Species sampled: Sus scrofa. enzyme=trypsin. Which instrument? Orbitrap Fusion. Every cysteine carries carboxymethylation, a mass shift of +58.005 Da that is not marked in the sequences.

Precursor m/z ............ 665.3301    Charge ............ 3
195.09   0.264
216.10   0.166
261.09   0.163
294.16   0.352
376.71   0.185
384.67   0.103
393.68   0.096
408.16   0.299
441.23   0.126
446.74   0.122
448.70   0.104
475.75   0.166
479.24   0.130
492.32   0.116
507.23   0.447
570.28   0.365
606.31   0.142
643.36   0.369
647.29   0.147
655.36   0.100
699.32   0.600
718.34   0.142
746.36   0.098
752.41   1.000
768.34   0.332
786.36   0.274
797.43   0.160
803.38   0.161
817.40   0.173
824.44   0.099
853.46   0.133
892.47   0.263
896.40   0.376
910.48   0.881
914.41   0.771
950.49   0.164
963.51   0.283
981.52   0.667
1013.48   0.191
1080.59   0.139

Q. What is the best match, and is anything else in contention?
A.
1. GHVFEESQVAGTPM[Dioxidation]FVVK | 90%

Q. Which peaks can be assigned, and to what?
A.
b(2) 195.09
int(SQ) 216.10
int(PM[Dioxidation]) 261.09
b(3) 294.16
y(6)^2 376.71
b(7)-H2O^2 384.67
b(7)^2 393.68
int(PM[Dioxidation]F) 408.16
b(4) 441.23
y(8)-H2O^2 446.74
b(8)-H2O^2 448.70
y(4) 492.32
int(PM[Dioxidation]FV) 507.23
b(5) 570.28
int(PM[Dioxidation]FVV) 606.31
y(5) 655.36
b(6) 699.32
y(6) 752.41
b(7)-H2O 768.34
b(7) 786.36
y(7) 853.46
y(8)-H2O 892.47
b(8)-H2O 896.40
y(8) 910.48
b(8) 914.41
y(9)-H2O 963.51
y(9) 981.52
b(9) 1013.48
y(10) 1080.59